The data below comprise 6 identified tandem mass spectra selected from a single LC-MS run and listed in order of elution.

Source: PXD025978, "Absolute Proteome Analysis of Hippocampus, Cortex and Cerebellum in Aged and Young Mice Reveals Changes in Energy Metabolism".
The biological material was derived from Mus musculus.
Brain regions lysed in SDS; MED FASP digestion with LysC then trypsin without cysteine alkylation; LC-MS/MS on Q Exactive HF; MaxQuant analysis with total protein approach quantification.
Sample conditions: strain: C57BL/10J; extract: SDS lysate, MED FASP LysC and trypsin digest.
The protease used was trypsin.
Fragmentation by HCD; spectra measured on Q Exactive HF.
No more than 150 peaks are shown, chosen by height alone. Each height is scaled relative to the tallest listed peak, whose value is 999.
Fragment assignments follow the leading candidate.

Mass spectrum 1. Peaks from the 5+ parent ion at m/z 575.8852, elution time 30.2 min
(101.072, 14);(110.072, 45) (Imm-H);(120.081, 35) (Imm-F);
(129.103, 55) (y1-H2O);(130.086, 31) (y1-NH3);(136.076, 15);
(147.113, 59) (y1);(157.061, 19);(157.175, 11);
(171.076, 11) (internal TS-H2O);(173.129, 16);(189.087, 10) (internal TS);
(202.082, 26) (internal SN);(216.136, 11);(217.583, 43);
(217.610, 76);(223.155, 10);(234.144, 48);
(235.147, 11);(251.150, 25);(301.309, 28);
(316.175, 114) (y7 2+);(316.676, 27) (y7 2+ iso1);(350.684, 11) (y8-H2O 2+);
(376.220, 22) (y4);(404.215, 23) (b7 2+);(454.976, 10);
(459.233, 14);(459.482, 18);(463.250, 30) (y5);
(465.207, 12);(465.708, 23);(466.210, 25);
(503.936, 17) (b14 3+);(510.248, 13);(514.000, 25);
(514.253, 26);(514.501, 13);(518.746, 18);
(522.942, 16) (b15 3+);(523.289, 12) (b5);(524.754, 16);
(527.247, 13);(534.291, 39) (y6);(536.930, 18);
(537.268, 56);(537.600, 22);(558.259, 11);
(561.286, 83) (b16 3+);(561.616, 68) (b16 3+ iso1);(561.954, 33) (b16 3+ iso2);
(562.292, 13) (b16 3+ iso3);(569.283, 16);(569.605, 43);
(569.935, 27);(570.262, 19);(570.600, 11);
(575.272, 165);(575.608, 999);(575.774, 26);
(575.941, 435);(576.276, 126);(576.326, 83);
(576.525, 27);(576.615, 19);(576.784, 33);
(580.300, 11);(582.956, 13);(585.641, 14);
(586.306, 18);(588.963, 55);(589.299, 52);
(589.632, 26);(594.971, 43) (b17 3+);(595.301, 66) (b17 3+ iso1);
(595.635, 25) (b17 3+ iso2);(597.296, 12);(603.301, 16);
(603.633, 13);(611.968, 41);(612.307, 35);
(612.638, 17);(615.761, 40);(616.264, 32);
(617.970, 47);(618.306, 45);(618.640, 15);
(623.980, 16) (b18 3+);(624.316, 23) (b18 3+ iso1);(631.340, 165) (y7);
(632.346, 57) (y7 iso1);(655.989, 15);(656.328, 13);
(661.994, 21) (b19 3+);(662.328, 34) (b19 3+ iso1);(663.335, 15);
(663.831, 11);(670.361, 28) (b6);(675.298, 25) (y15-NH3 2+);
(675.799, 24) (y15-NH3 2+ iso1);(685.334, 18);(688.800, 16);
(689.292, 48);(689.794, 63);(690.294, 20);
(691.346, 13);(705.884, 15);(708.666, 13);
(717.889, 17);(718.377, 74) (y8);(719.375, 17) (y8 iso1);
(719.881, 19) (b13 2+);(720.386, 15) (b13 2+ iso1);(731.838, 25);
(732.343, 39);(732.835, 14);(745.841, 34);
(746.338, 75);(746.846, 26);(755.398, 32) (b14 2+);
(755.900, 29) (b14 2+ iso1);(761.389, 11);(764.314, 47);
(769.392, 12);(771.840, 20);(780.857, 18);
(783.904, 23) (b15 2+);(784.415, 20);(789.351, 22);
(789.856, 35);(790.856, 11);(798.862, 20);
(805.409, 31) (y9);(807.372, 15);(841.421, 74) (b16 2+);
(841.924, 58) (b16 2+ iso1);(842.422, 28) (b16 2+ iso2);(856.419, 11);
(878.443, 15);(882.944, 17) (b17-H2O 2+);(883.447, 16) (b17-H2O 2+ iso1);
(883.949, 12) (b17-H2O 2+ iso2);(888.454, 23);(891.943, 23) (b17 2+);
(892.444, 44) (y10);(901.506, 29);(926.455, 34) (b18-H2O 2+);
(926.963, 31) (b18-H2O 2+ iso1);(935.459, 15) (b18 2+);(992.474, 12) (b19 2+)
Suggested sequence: RPTPAFHSSRTSLAGDTSNSSSPASTGAK [confident]
Mods: none
Elemental formula: C118H191N39O45
Theoretical neutral mass: 2874.3856 Da
Mass error: +1.4 ppm
Source protein: Microtubule-actin cross-linking factor 1, isoforms 6/7 (Macf1, Q69ZZ9)
Position in protein: 3188-3216
Taxon: Mus musculus
Observed mass: 2874.390 Da
Order not fixed by the main ion series: R1-A5, S8-L13, T26-A28

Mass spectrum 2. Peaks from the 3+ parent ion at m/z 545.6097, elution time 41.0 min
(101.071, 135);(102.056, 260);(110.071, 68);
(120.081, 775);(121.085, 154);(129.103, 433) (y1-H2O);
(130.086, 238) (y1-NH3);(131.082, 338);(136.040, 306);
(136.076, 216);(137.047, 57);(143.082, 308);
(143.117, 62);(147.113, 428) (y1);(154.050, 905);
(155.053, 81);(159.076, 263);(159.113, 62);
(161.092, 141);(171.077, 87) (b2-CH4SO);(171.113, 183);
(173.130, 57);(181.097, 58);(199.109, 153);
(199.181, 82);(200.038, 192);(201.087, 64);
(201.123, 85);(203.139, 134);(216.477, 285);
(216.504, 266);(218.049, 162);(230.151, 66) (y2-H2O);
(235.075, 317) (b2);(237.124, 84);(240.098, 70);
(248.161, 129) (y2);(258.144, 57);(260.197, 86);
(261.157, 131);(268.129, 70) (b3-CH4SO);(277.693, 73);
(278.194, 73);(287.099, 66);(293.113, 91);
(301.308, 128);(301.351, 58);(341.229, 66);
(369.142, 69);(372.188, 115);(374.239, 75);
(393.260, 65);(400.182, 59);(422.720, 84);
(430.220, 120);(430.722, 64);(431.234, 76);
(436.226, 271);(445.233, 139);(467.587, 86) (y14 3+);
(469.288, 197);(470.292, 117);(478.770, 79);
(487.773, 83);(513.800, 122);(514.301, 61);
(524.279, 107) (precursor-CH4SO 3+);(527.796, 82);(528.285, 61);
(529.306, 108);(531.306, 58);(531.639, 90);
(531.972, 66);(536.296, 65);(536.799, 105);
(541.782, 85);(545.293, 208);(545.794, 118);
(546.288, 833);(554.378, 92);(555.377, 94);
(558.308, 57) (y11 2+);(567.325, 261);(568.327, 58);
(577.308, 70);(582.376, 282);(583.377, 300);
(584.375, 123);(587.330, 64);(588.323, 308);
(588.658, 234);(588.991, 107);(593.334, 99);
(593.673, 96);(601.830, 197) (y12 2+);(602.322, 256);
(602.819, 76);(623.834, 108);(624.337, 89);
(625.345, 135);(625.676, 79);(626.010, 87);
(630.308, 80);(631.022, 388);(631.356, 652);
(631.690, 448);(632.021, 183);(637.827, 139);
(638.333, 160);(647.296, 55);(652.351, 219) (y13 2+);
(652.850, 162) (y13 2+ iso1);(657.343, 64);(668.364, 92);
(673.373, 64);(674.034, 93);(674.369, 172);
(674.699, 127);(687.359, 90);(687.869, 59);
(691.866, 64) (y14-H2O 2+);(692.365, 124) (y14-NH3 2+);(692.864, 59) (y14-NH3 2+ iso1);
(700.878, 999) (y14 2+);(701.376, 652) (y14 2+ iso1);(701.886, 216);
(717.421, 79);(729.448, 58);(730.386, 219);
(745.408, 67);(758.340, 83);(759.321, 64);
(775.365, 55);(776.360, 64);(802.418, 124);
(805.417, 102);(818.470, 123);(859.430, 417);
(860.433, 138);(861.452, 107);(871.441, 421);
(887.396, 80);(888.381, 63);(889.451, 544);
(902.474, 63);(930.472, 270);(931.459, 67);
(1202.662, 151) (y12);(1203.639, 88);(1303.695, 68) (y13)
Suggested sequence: SM(ox)PTSGALDRVANATK [probable]
Mods: oxidation on M2
Elemental formula: C66H115N21O25S
Theoretical neutral mass: 1633.8094 Da
Mass error: -1.3 ppm
Source protein: Phosphoglucomutase-1 (Pgm1, Q9D0F9)
Position in protein: 334-349
Taxon: Mus musculus
Observed mass: 1633.807 Da
Order not fixed by the main ion series: S1-M2, G6-A14

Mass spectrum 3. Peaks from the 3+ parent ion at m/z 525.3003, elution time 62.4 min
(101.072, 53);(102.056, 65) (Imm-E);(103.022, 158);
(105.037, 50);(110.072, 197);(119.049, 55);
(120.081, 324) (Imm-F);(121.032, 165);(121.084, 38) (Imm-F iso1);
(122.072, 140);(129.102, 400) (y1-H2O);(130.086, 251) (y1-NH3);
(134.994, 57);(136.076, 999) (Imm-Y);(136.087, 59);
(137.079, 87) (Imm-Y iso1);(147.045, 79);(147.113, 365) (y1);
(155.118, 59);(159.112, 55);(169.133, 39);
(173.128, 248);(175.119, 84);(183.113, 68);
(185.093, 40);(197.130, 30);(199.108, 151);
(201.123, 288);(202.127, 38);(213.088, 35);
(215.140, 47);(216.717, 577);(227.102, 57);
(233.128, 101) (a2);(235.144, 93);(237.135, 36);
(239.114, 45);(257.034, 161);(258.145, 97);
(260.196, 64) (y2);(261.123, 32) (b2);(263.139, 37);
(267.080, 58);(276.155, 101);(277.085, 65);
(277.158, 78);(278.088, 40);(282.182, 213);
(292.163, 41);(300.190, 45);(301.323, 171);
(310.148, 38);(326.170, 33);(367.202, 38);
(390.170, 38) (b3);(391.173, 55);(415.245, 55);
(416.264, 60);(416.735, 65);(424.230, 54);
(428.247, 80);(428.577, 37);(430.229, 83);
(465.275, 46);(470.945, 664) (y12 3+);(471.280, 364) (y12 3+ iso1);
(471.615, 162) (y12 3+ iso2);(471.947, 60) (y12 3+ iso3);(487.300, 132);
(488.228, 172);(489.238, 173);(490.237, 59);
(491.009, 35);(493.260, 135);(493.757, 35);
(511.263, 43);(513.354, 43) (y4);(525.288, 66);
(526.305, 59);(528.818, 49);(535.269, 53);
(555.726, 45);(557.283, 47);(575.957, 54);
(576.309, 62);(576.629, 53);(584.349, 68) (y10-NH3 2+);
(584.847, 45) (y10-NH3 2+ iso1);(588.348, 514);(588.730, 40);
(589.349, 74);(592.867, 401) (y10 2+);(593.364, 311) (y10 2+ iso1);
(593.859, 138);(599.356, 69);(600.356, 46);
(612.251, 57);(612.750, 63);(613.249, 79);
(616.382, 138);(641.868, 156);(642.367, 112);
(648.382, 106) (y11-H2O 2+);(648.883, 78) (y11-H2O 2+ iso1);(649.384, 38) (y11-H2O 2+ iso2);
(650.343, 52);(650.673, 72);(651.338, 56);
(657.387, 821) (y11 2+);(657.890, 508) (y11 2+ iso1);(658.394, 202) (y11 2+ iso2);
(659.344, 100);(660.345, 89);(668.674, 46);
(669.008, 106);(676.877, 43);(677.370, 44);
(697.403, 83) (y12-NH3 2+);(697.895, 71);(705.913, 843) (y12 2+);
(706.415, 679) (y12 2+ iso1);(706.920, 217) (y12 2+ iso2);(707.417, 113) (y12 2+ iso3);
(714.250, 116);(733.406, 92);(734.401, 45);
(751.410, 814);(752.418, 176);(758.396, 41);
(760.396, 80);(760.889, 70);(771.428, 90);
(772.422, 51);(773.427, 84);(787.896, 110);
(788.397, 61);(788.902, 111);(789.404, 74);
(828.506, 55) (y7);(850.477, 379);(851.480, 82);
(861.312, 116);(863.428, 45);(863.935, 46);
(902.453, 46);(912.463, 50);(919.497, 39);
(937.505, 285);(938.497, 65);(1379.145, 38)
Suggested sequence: YPESLRPAFPRLK [confident]
Mods: none
Elemental formula: C74H116N20O18
Theoretical neutral mass: 1572.8776 Da
Mass error: +0.9 ppm
Source protein: AP-3 complex subunit delta-1 (Ap3d1, O54774)
Position in protein: 177-189
Taxon: Mus musculus
Observed mass: 1572.879 Da
Order not fixed by the main ion series: S4-R6, P7-F9, P10-R11
Probably co-isolated: LSVYTALQR [z=2] - 175.12 [y1] | 201.12 [b2] | 300.19 [b3] | 416.26 [y3] | 487.30 [y4] | 588.35 [y5] | 751.41 [y6] | 850.48 [y7] | 937.51 [y8]

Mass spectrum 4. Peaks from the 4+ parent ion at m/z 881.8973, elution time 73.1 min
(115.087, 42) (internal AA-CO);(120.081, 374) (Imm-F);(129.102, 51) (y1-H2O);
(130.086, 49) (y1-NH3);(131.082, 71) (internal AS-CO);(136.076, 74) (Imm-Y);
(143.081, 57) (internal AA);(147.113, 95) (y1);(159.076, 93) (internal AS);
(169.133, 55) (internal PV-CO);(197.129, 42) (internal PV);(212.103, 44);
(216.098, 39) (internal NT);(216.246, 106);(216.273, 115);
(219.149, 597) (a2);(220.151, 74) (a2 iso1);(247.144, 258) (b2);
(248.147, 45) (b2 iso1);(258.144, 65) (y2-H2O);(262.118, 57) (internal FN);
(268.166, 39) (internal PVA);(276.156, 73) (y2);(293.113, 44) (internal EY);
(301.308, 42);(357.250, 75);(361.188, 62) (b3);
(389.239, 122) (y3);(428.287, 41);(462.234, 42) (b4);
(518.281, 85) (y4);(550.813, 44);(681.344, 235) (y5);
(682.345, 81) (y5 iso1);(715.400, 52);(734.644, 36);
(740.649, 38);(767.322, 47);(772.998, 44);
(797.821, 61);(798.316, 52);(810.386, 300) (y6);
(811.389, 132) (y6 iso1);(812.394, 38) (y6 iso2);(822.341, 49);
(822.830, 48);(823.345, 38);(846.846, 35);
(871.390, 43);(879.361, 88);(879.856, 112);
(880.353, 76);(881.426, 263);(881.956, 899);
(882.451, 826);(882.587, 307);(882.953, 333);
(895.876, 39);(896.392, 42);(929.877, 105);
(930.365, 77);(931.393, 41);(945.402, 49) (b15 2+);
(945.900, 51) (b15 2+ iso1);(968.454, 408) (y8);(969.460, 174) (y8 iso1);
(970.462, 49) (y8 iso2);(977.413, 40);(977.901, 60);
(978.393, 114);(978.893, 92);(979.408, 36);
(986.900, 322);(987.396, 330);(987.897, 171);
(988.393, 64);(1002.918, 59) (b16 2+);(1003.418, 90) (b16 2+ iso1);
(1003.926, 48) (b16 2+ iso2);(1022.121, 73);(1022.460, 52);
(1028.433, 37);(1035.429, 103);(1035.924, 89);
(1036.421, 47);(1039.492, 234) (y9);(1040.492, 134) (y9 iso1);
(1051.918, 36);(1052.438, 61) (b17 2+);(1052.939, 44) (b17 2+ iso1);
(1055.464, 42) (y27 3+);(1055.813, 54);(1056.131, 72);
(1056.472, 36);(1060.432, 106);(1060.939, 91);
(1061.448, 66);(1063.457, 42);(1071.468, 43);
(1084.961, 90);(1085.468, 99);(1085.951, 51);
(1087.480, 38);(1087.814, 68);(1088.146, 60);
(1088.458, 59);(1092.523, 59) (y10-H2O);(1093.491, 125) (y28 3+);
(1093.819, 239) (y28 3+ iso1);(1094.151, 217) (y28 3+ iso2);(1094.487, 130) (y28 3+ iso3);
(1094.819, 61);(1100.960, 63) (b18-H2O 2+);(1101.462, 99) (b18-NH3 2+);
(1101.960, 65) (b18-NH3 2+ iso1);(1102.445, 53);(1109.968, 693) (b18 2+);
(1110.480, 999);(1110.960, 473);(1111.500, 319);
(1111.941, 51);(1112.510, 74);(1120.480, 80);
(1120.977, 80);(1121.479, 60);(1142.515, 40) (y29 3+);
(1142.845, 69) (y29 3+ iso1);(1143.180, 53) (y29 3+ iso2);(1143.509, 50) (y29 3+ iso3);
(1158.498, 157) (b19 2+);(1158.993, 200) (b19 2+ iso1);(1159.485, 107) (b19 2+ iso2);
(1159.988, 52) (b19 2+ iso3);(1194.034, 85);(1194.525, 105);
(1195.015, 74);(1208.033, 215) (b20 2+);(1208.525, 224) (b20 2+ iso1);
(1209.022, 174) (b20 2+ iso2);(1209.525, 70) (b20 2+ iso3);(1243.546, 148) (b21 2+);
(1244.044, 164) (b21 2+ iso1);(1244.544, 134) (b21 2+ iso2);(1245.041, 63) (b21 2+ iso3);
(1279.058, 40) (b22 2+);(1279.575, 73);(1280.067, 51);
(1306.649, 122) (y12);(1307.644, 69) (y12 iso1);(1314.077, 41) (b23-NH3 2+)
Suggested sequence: VFNTYSNEDYDRRNDDVDPVAASAEYELEK [confident]
Mods: none
Elemental formula: C151H222N40O58
Theoretical neutral mass: 3523.5652 Da
Mass error: -1.4 ppm
Source protein: Neurabin-1 (Ppp1r9a, H3BJD6)
Position in protein: 467-496
Taxon: Mus musculus
Observed mass: 3523.560 Da
Order not fixed by the main ion series: Y5-D15, S23-A24

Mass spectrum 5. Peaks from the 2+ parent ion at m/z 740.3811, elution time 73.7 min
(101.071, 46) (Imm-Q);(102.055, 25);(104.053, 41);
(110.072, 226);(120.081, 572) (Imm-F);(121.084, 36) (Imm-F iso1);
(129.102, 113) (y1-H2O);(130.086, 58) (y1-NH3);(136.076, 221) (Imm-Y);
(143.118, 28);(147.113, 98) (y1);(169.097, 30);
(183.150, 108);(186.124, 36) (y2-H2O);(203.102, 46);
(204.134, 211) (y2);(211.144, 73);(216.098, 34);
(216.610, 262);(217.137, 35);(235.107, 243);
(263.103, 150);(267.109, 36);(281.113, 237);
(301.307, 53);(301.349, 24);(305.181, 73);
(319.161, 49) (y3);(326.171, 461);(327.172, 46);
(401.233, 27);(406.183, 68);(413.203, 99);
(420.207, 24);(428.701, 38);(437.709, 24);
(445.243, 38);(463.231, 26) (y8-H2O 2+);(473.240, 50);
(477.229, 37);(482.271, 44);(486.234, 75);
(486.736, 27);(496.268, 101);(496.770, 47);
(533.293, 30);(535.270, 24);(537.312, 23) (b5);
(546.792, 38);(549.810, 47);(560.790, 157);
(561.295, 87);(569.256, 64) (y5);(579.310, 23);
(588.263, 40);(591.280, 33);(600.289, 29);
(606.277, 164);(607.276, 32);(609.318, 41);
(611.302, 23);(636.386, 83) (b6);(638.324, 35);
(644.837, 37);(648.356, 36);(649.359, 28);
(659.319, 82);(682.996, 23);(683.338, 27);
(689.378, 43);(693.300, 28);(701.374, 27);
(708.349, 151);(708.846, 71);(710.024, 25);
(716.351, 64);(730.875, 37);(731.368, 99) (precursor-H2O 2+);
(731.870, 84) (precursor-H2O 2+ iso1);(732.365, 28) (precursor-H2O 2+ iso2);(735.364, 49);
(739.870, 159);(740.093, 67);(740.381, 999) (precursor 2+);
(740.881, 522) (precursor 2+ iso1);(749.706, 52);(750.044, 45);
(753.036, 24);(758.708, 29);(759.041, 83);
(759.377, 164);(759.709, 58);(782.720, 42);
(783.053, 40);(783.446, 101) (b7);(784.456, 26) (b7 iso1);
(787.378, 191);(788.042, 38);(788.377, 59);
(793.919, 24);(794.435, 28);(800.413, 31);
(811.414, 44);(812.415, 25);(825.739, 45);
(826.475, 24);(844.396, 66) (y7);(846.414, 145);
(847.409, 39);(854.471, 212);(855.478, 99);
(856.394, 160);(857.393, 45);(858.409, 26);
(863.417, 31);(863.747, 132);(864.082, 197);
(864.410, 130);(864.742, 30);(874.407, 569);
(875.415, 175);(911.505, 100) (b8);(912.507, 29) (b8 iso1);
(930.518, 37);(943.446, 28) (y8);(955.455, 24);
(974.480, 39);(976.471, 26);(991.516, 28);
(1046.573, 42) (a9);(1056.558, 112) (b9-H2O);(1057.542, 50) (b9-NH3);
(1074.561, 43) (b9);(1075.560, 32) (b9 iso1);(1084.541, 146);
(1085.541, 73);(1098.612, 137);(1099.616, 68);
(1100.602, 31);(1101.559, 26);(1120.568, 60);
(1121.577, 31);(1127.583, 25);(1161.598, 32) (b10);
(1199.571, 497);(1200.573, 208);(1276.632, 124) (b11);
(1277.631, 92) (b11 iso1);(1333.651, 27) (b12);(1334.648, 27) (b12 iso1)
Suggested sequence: (pyro)-QGRIVVFQYSDGK [confident]
Mods: cyclisation to pyroglutamate on the N-terminus
Elemental formula: C67H102N18O20
Theoretical neutral mass: 1478.7518 Da
Mass error: -2.8 ppm
Source protein: DNA damage-binding protein 1 (Ddb1, Q3U1J4)
Position in protein: 845-857
Taxon: Mus musculus
Observed mass: 1478.748 Da
Order not fixed by the main ion series: Q1-V5
Probably co-isolated: RLEAELAAHEPAIQGVLDTGK [z=3] - 305.18 [y3] | 420.21 [y4] | 533.29 [y5] | 689.38 [y7] | 854.47 [b8] | 930.52 [y9] | 1098.61 [y11] | 1120.57 [b10]

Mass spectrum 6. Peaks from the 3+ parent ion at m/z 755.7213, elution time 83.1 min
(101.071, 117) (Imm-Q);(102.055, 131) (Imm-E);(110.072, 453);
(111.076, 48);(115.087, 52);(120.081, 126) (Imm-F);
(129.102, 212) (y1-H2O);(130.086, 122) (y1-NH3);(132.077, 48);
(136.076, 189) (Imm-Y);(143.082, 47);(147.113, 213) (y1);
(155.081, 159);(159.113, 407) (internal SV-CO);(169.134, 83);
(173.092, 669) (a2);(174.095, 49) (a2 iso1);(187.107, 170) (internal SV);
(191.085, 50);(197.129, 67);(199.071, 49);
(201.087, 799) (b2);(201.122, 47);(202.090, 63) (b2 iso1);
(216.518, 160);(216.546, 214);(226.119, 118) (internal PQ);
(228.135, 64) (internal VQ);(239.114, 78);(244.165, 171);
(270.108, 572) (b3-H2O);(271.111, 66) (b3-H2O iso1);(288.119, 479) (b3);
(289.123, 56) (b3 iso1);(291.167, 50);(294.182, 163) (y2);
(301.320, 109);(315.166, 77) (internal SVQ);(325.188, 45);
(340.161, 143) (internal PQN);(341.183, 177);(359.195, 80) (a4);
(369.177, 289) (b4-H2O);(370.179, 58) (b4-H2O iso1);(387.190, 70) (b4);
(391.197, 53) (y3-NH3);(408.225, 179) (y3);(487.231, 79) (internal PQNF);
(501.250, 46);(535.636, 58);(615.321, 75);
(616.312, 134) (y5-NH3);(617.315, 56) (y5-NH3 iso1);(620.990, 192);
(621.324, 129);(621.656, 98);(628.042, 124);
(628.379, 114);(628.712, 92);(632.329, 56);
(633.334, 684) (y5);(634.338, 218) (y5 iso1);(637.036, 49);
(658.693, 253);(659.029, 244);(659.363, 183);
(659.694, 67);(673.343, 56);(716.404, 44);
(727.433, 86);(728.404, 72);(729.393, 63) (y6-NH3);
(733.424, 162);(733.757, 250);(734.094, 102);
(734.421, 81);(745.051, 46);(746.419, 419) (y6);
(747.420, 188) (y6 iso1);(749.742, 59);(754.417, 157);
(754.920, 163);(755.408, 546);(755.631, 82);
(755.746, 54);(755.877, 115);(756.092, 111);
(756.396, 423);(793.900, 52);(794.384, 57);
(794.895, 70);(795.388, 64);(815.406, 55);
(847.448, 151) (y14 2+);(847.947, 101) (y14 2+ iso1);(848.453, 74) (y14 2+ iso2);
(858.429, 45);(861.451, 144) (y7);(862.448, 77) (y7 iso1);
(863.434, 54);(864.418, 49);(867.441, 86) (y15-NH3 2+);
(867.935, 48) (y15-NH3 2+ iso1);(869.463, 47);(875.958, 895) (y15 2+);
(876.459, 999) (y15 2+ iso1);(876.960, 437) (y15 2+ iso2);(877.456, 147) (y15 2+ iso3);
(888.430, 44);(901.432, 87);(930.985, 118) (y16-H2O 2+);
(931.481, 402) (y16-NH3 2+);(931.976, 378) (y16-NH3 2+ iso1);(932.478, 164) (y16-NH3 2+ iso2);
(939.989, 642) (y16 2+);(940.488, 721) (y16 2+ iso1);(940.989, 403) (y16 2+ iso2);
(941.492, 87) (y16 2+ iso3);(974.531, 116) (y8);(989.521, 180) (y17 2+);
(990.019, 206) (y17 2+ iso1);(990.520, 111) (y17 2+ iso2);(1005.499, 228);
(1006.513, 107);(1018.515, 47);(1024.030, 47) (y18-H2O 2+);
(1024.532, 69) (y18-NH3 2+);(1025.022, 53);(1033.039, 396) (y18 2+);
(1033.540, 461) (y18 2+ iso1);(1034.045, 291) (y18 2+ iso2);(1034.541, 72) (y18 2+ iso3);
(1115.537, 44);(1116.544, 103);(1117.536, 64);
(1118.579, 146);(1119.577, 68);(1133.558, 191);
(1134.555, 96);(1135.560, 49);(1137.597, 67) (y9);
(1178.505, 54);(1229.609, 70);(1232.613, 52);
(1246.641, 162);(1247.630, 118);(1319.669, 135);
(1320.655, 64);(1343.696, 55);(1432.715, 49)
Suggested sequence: AESVQGGETRIYLDLPQNFK [confident]
Mods: none
Elemental formula: C100H157N27O33
Theoretical neutral mass: 2264.1437 Da
Mass error: -0.7 ppm
Source protein: E3 ubiquitin-protein ligase RNF14 (Rnf14, Q9JI90)
Position in protein: 28-47
Taxon: Mus musculus
Observed mass: 2264.142 Da
Order not fixed by the main ion series: A1-E2, G7-I11, P16-Q17